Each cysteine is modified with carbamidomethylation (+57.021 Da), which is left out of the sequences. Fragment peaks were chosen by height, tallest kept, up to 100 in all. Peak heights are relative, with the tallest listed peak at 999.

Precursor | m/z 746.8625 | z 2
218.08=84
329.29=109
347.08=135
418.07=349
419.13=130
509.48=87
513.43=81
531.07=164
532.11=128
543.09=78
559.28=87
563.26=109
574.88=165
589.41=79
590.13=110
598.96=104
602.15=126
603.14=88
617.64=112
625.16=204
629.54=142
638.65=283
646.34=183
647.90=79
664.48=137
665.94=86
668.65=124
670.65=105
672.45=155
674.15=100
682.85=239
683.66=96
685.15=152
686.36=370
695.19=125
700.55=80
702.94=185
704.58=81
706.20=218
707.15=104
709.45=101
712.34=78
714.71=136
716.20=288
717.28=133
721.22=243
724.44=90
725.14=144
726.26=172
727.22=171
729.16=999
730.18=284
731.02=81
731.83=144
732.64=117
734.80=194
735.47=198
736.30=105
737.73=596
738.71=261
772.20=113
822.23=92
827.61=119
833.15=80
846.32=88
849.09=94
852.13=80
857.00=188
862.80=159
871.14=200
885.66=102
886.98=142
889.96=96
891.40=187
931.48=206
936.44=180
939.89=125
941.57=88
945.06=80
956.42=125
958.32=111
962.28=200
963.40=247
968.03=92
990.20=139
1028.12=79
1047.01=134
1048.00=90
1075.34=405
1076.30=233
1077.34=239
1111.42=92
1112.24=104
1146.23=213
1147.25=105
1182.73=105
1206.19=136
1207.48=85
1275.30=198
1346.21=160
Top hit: DTAEDLVM(ox)ALAEAK, 99%
PTMs: oxidation on M8 | Calculated monoisotopic mass: 1491.7127 Da | Precursor mass error: -1.5 ppm | Matched intensity: 17% | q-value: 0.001 | Protein match: Maf-like protein (KP509_32G076000, A0A8T2QUS4) | Protein positions: 48-61 | Taxon: Ceratopteris richardii | Observed mass: 1491.710 Da | Residues the ladder does not order: D1-M8, A13-K14
Annotated peaks:
218.08 y2
347.08 y3
418.07 y4
419.13 y4 13C
531.07 y5
602.15 y6
726.26 b7-H2O
737.73 precursor-H2O²⁺
891.40 b8
962.28 b9
1075.34 b10
1275.30 b12

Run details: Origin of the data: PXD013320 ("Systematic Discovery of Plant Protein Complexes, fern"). The sample analysed here came from Ceratopteris richardii. Recorded for this sample: run type: fraction series; material: frond extract; extract: native extract, size exclusion chromatography. The peptides come from proteins digested with trypsin. Spectrometer: Orbitrap Fusion. The fragment scans are low resolution (about ±0.5 m/z).